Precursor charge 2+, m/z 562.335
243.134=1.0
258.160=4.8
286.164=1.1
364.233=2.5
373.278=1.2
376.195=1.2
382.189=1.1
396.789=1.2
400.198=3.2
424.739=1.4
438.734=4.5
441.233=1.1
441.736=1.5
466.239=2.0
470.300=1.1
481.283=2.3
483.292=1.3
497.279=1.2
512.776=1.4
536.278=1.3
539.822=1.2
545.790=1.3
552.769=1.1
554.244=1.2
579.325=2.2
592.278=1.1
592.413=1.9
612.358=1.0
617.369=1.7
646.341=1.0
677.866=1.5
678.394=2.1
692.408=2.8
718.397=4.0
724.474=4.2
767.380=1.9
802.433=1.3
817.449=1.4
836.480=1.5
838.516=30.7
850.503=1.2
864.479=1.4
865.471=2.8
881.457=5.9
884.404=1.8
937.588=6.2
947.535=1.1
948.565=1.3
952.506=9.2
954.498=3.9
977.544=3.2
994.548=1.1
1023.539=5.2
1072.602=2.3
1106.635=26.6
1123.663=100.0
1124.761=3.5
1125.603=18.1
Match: WVNK[hydroxyisobutyryl]HLIK - 0.85
Modified residues: hydroxyisobutyrylation on K4
Chemical formula: C54H86N14O12
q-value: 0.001
Protein: Plectin (Plec, Q9QXS1)
Residues: 194-201
Species: Mus musculus
Measured neutral mass: 1122.655 Da
Annotated peaks: 373.278 y3 +LIK, 724.474 y5 +K[hydroxyisobutyryl]H, 838.516 y6 +N, 937.588 y7 +V, 400.198 b3 +WVN, 376.195 b5 2+ +K[hydroxyisobutyryl]H, 864.479 b6 +L, 977.544 b7 +I, 382.189 b3-H2O, 258.160 a2, 836.480 a6, 1123.663 parent

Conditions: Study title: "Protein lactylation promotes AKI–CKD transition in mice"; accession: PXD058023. The sample analysed here came from Mus musculus. Recorded for this sample: material: kidney. Digestion protease: trypsin. Measured on timsTOF Pro. These are deconvoluted peaks, so an ion of higher charge, the precursor included, can appear at its 1+ m/z.